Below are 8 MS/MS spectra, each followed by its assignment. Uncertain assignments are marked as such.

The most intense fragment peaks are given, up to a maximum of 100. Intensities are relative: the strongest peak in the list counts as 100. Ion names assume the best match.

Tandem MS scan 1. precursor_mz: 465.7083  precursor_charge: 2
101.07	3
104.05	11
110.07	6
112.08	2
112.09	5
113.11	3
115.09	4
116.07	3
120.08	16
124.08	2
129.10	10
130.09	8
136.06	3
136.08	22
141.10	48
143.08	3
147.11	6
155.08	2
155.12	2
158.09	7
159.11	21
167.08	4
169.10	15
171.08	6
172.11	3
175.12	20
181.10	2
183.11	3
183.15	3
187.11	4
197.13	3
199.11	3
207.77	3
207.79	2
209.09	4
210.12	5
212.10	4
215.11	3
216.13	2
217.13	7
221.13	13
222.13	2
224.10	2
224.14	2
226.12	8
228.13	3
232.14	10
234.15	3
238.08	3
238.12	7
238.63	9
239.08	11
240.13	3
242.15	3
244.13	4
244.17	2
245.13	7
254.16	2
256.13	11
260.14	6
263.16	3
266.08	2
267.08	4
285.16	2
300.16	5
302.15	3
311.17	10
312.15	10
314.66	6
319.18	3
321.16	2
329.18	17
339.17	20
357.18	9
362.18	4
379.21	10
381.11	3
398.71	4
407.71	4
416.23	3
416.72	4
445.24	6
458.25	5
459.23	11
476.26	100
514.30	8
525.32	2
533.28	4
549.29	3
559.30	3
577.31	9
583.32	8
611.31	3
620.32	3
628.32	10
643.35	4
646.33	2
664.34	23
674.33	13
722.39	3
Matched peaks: 112.09 is immonium R-NH3 | 120.08 is immonium F | 158.09 is y1-NH3+ | 169.10 is b2-H3PO4+ | 175.12 is y1+ | 215.11 is y2-NH3+ | 232.14 is y2+ | 238.63 is y4++ | 239.08 is a2+ | 256.13 is b3-H3PO4+ | 267.08 is b2+ | 302.15 is int PFG | 357.18 is b4-H3PO4+ | 362.18 is y3-NH3+ | 379.21 is y3+ | 416.72 is p-H3PO4++ | 458.25 is y4-H2O+ | 459.23 is y4-NH3+ | 476.26 is y4+ | 559.30 is y5-H2O+ | 577.31 is y5+ | 646.33 is y6-H2O+ | 664.34 is y6+
Possible sequences:
- S(ph)VSTPFGR [0.99]
Mass error: +1.3 ppm | Bonds covered: 6 of 7 | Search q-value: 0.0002 | Source protein: Uncharacterized protein (NCU04018, Q1K611) | Neutral mass: 929.402 Da | Residues the ladder does not order: S1-V2

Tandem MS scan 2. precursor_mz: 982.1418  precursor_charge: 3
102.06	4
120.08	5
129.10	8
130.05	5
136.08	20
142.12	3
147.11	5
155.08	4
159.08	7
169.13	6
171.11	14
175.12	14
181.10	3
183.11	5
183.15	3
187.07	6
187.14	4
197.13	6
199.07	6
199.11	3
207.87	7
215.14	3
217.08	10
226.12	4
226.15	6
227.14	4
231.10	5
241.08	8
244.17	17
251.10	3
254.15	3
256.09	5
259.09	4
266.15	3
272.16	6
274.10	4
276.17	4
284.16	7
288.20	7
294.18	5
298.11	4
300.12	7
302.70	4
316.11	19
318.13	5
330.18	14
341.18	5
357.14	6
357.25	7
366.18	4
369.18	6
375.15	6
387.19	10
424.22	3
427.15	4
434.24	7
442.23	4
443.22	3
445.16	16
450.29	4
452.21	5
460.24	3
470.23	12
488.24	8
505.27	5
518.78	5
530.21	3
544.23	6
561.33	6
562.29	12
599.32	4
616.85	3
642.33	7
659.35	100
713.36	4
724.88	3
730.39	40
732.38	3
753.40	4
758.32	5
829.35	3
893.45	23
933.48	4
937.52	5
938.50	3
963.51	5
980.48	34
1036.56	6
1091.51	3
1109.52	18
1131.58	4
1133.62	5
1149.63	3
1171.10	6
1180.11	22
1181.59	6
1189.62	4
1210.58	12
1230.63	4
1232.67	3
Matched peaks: 102.06 is immonium E | 136.08 is immonium Y | 155.08 is int PG | 159.08 is int GT | 169.13 is int PV-CO | 171.11 is b2+ | 175.12 is y1+ | 181.10 is int TP-H2O | 187.14 is int LT-CO | 197.13 is int PV | 199.07 is int TD-H2O | 199.11 is int TP | 215.14 is int LT | 217.08 is int TD | 226.12 is int APG | 231.10 is int TE | 244.17 is a3+ | 251.10 is int SY | 254.15 is b3-H2O+ | 256.09 is int GTD-H2O | 266.15 is int PVS-H2O | 272.16 is b3+ | 274.10 is int GTD | 276.17 is y2+ | 284.16 is int PVS | 294.18 is int PPV | 300.12 is int TDT-H2O | 318.13 is int TDT | 330.18 is y7++ | 369.18 is b4-H2O+ | 375.15 is int GTDT | 387.19 is b4+ | 434.24 is y4+ | 450.29 is int PPVR | 460.24 is a5+ | 470.23 is b5-H2O+ | 488.24 is b5+ | 505.27 is y5+ | 562.29 is y6+ | 659.35 is y7+ | 713.36 is y8-NH3+ | 730.39 is y8+ | 893.45 is y9+ | 980.48 is y10+ | 1091.51 is y11-H2O+ | 1109.52 is y11+ | 1131.58 is y22-H3PO4++ | 1133.62 is b11+ | 1180.11 is y23-H3PO4++ | 1210.58 is y12+ | 1230.63 is y24-H3PO4++
Possible sequences:
- LGTDTPPVRPVSAYS(ph)LTESYAPGAGTTR [0.65]
- LGTDTPPVRPVS(ph)AYSLTESYAPGAGTTR [0.30]
The site of the modification is ambiguous.
Source protein: Chitin synthase 1 (chs-1, P29070) | Neutral mass: 2943.404 Da

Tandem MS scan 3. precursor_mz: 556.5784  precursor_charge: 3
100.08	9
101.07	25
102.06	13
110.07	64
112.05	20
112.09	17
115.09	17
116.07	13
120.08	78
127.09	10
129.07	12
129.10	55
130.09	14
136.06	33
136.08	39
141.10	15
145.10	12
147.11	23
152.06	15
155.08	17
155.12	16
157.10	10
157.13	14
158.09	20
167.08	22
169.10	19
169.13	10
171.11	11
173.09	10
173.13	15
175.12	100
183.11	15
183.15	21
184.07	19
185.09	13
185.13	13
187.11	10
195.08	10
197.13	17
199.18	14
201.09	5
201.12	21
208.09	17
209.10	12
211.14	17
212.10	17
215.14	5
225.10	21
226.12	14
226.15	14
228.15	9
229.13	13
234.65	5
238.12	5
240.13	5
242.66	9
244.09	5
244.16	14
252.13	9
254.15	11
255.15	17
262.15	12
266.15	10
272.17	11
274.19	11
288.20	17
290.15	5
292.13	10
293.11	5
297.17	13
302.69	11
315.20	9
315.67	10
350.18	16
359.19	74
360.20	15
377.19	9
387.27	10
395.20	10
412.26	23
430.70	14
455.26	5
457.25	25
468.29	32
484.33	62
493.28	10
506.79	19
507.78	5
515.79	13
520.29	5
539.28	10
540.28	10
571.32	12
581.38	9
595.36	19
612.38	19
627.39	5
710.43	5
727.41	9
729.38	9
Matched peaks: 101.07 is immonium Q | 110.07 is immonium H | 112.09 is immonium R-NH3 | 158.09 is y1-NH3+ | 175.12 is y1+ | 225.10 is b2+ | 242.66 is y4++ | 274.19 is y2+ | 387.27 is y3+ | 455.26 is y8-H3PO4++ | 484.33 is y4+ | 595.36 is y5-NH3+ | 612.38 is y5+ | 727.41 is y6+
Possible sequences:
- HSPS(ph)TAS(ph)LDQPLVR [0.55]
- HSPST(ph)AS(ph)LDQPLVR [0.25]
- HS(ph)PSTAS(ph)LDQPLVR [0.15]
The site of the modification is ambiguous.
Source protein: Fibronectin type-III domain-containing protein (NCU03136, Q7SDV4) | Neutral mass: 1666.713 Da

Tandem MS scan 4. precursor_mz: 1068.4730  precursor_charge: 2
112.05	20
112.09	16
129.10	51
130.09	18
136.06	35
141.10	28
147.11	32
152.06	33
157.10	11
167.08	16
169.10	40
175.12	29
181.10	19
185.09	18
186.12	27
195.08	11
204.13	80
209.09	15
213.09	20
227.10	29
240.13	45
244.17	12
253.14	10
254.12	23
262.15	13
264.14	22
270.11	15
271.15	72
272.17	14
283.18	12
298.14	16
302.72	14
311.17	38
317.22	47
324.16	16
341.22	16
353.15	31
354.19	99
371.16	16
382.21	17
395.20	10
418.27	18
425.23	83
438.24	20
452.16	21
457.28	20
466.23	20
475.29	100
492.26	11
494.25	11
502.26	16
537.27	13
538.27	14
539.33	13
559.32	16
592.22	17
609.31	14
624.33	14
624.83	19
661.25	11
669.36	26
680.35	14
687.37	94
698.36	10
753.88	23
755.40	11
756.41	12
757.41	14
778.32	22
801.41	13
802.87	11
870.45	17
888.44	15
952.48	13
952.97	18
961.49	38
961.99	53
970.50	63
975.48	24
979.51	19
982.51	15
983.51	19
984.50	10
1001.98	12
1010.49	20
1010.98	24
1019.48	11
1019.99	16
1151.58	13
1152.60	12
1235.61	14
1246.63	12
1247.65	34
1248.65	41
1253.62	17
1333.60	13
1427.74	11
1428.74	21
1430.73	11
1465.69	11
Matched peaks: 112.09 is immonium R-NH3 | 129.10 is y1-H2O+ | 130.09 is y1-NH3+ | 147.11 is y1+ | 186.12 is y2-H2O+ | 204.13 is y2+ | 253.14 is b2-H2O+ | 270.11 is int PDG | 271.15 is b2+ | 317.22 is y3+ | 354.19 is b3-H3PO4+ | 371.16 is int PDGT | 418.27 is y4+ | 425.23 is b4-H3PO4+ | 452.16 is b3+ | 457.28 is y5-H2O+ | 475.29 is y5+ | 592.22 is b5-H2O+ | 669.36 is y7-H2O+ | 687.37 is y7+ | 698.36 is b7-H3PO4+ | 778.32 is b7-H2O+ | 801.41 is y8+ | 888.44 is y9+ | 975.48 is y10+ | 1019.48 is p-H3PO4++ | 1019.99 is p-H3PO4++ isotope | 1428.74 is y15-H3PO4+
Possible sequences:
- RNT(ph)ASSVAT(ph)LSSNPDGTLGK [0.30]
- RNT(ph)ASSVATLS(ph)SNPDGTLGK [0.25]
- RNT(ph)AS(ph)SVATLSSNPDGTLGK [0.20]
- RNT(ph)ASS(ph)VATLSSNPDGTLGK [0.15]
The site of the modification is ambiguous.
Source protein: GTPase-activating protein GYP5 (NCU08499, Q7RUP0) | Neutral mass: 2134.931 Da

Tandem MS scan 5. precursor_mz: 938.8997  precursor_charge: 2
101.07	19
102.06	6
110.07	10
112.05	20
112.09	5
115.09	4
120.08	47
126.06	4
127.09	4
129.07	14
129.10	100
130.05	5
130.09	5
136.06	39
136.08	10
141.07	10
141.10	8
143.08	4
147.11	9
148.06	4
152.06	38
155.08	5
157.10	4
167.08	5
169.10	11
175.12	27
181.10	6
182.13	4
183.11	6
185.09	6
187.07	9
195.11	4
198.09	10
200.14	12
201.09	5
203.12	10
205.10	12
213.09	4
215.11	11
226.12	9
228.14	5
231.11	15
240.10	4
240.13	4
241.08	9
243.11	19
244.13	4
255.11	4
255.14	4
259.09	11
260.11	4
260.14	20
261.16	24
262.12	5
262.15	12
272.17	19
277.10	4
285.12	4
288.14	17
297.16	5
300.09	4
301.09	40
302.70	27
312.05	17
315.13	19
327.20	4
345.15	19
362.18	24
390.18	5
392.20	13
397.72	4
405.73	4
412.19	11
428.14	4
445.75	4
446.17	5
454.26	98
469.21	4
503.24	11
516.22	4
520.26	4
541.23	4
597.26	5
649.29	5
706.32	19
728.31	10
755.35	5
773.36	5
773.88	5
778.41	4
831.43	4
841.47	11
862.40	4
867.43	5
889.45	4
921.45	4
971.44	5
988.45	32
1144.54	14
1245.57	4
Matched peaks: 101.07 is a2+ | 102.06 is immonium E | 120.08 is immonium F | 129.07 is b2+ | 215.11 is a4+ | 243.11 is b4+ | 244.13 is y2-NH3+ | 261.16 is y2+ | 262.12 is int GGF | 315.13 is int GEQ | 362.18 is a5+ | 390.18 is b5+ | 392.20 is y3+ | 446.17 is int GEQM | 516.22 is b7-H2O+ | 520.26 is y4+ | 649.29 is y5+ | 706.32 is y6+ | 773.36 is b10-H2O+ | 862.40 is y8+ | 988.45 is y10-H3PO4+ | 1144.54 is y12-H3PO4+
Possible sequences:
- GAGGFGSTGVGS(ph)GVGEQMKN [0.95]
Mass error: +1.4 ppm | Bonds covered: 9 of 19 | Source protein: Deoxyuridine 5'-triphosphate nucleotidohydrolase (dut-1, Q6MVL2) | Neutral mass: 1875.785 Da | Residues the ladder does not order: G1-A2, G6-S12, G13-V14, K19-N20

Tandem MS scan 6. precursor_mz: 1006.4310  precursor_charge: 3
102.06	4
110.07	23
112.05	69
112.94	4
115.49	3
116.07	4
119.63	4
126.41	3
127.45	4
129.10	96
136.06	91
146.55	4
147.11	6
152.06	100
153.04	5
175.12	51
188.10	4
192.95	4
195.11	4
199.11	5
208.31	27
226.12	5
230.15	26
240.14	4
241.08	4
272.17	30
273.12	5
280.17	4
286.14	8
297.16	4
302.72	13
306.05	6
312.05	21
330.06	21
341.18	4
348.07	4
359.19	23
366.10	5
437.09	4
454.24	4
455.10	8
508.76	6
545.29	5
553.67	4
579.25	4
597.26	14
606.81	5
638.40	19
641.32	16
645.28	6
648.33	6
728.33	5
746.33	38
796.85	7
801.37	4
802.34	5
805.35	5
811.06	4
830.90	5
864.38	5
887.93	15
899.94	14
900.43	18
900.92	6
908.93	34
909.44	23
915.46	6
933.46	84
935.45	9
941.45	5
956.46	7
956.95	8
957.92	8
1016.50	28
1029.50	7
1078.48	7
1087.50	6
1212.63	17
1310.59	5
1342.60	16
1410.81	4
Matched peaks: 102.06 is immonium E | 110.07 is immonium H | 175.12 is y1+ | 230.15 is b2+ | 273.12 is y2-NH3+ | 286.14 is int PTS | 341.18 is b3-H2O+ | 359.19 is b3+ | 366.10 is int PTS(ph) | 508.76 is y10-H3PO4++ | 597.26 is int PSSTSH | 606.81 is y12-H3PO4++ | 648.33 is y6+ | 728.33 is b7-H2O+ | 746.33 is b7+ | 805.35 is b16-H3PO4++ | 915.46 is y9-H2O+ | 933.46 is y9+ | 1016.50 is y10-H3PO4+ | 1087.50 is y21-H3PO4++ | 1212.63 is y12-H3PO4+ | 1310.59 is y12+ | 1342.60 is b13+
Possible sequences:
- TKEGNTDPSSTSHPTS(ph)PVT(ph)PTSASSLDR [0.75]
- TKEGNTDPSSTSHPT(ph)SPVT(ph)PTSASSLDR [0.10]
The site of the modification is ambiguous.
Source protein: cAMP-dependent protein kinase (pkac-1, Q3Y3Z2) | Neutral mass: 3016.271 Da

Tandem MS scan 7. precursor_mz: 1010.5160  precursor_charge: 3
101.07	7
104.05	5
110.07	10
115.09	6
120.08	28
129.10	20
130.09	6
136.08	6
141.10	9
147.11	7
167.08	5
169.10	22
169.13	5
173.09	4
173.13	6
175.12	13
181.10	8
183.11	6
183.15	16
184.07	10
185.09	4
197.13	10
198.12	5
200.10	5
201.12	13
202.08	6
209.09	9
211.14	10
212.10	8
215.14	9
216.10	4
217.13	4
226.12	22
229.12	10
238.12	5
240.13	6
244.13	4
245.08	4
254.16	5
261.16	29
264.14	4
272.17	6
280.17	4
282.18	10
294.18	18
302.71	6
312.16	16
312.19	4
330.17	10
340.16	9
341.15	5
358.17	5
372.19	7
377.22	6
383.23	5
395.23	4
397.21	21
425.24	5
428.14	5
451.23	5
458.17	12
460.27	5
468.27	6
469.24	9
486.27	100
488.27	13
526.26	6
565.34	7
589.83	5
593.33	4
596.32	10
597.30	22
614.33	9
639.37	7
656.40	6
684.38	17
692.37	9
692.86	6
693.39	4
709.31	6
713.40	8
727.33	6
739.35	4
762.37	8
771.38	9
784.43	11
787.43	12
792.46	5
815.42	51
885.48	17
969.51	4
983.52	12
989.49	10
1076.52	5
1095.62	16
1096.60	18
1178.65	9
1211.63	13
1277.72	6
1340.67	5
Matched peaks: 101.07 is immonium Q | 104.05 is immonium M | 120.08 is immonium F | 129.10 is y1-H2O+ | 130.09 is y1-NH3+ | 141.10 is int PA-CO | 147.11 is y1+ | 167.08 is int PS-H2O | 169.10 is int PA | 169.13 is int PV-CO | 173.09 is int TA | 173.13 is int SI-CO | 183.11 is int SI-H2O | 183.15 is int PL-CO | 184.07 is int NS-H2O | 185.09 is int PS | 197.13 is int PV | 198.12 is int QP-CO | 201.12 is int SI | 202.08 is int NS | 211.14 is int PL | 215.14 is int LT | 226.12 is int QP | 229.12 is int LD | 244.13 is y2-NH3+ | 245.08 is int DE | 254.16 is b2+ | 261.16 is y2+ | 282.18 is int PAL | 294.18 is int PLT-H2O | 312.19 is int PLT | 340.16 is int PQN | 372.19 is y3-NH3+ | 383.23 is int PLTA | 397.21 is int PALD | 460.27 is a4+ | 469.24 is y4-NH3+ | 486.27 is y4+ | 488.27 is b4+ | 526.26 is int PALDE | 589.83 is y11-H3PO4++ | 597.30 is y5-NH3+ | 614.33 is y5+ | 639.37 is y12-H3PO4++ | 684.38 is b6+ | 713.40 is y6+ | 762.37 is b14-H2O++ | 771.38 is b14++ | 784.43 is y7+ | 787.43 is a7+ | 815.42 is b7+ | 885.48 is y8+ | 983.52 is b9+ | 1095.62 is y10+ | 1096.60 is b10+ | 1178.65 is y11-H3PO4+ | 1211.63 is b11+ | 1277.72 is y12-H3PO4+ | 1340.67 is b12+
Possible sequences:
- RPSFPVMPALDENSIVT(ph)PLTAVQPQNK [0.90]
Mass error: +5.6 ppm | Bonds covered: 17 of 26 | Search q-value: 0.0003 | Source protein: SAM and PH domain-containing protein (ham-9, Q7S041) | Neutral mass: 3028.526 Da | Residues the ladder does not order: R1-P2, S3-F4, P5-V6, P8-A9, N13-S14, I15-T17, P18-L19, P24-Q25

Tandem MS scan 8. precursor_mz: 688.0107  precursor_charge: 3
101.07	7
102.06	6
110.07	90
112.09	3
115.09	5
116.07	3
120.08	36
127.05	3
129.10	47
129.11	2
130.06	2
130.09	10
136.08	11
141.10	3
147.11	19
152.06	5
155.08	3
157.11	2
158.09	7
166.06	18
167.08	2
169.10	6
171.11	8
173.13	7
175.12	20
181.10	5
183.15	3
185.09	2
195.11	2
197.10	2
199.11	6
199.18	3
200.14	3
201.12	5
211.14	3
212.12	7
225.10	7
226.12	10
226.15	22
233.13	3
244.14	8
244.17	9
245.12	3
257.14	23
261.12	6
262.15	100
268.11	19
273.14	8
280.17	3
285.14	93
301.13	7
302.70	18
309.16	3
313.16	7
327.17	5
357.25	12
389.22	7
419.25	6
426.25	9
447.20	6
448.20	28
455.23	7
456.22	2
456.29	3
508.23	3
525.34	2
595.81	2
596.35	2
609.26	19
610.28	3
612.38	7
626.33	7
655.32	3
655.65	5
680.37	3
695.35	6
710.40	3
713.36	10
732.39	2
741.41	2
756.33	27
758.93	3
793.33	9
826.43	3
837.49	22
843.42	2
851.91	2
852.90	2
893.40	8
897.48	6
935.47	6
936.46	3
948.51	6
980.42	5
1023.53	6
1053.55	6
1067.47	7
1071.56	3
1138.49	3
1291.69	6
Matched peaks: 101.07 is immonium Q | 110.07 is immonium H | 120.08 is immonium F | 129.10 is y1-H2O+ | 130.09 is y1-NH3+ | 136.08 is immonium Y | 147.11 is y1+ | 257.14 is a2+ | 285.14 is b2+ | 309.16 is int PTQ-H2O | 327.17 is int PTQ | 357.25 is y3+ | 389.22 is int YPK | 419.25 is y8-H3PO4++ | 448.20 is b3+ | 455.23 is int PTQQ | 525.34 is y5-H3PO4+ | 612.38 is y6-H3PO4+ | 680.37 is int PKPTQQ | 695.35 is y12++ | 710.40 is y13-H3PO4++ | 758.93 is y14-H3PO4++ | 837.49 is y8-H3PO4+ | 893.40 is b15-NH3++ | 935.47 is y8+ | 1291.69 is y12-H3PO4+
Possible sequences:
- FHYPKPTQQPQSVS(ph)PLK [0.85]
- FHYPKPTQQPQS(ph)VSPLK [0.10]
The site of the modification is ambiguous.
Mass error: +0.9 ppm | Bonds covered: 6 of 16 | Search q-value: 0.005 | Source protein: Uncharacterized protein (NCU01729, V5IN99) | Neutral mass: 2061.010 Da | Residues the ladder does not order: F1-H2, P4-K5, P6-Q9, P10-S14, P15-L16

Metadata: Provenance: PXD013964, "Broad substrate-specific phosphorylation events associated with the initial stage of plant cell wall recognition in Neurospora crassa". Species sampled: Neurospora crassa. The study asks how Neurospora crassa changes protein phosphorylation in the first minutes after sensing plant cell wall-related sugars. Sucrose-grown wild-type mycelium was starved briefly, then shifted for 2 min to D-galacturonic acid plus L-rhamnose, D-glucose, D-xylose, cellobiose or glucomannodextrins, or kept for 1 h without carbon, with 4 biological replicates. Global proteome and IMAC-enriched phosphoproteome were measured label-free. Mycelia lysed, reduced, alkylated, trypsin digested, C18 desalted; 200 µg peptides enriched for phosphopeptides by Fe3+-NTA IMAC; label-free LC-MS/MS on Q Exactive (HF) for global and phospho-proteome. The protease used was trypsin.